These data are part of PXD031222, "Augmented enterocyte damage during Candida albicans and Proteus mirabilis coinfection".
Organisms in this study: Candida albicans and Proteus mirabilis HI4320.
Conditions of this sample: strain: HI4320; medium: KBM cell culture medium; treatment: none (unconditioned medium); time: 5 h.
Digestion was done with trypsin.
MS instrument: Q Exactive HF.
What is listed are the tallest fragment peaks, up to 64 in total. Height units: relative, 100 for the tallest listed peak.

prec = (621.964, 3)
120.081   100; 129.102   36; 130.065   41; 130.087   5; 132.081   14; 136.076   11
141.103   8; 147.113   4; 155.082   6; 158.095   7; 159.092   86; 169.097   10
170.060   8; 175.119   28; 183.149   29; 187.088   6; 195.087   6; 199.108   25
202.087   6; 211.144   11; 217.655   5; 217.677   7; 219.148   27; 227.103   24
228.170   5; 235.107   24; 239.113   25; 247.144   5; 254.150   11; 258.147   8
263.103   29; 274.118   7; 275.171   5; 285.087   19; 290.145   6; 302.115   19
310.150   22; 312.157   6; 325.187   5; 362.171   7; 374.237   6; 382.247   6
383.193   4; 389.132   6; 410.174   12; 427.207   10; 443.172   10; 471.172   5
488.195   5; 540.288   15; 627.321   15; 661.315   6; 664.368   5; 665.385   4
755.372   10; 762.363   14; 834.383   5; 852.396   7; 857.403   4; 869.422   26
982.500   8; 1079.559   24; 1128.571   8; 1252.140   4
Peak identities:
| m/z | ion |
|---|---|
| 175.119 | y1 |
| 290.145 | y2 |
| 427.207 | y3 |
| 540.288 | y4 |
| 627.321 | y5 |
| 755.372 | y6 |
| 869.422 | y7 |
| 982.500 | y8 |
| 1079.559 | y9 |
| 302.115 | b2 |
| 488.195 | b3 |
| 158.095 | y1-NH3 |
| 410.174 | y3-NH3 |
| 852.396 | y7-NH3 |
| 274.118 | a2 |
| 325.187 | int. PIN |
| 159.092 | immonium W |
Proposed peptides: {"WDWAPEPINQSLHDR": "99%"}
Modified residues: none | Chemical formula: C84H118N24O25 | Calculated monoisotopic mass: 1862.8700 Da | Matched intensity: 31% | Bonds covered: 11 of 14 | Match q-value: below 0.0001 | Protein match: Polyribonucleotide nucleotidyltransferase (pnp, B4F2C3) | Protein positions: 231-245 | Measured neutral mass: 1862.870 Da | Order not shown by the fragments: W1-D2, A4-E6
Likely interfering peptide: VFDFVKPGVITGDDVQK (3+), giving y1 147.113, b2 247.144, y2 275.171, b3 362.171, y3 374.237, y6 661.315, y7 762.363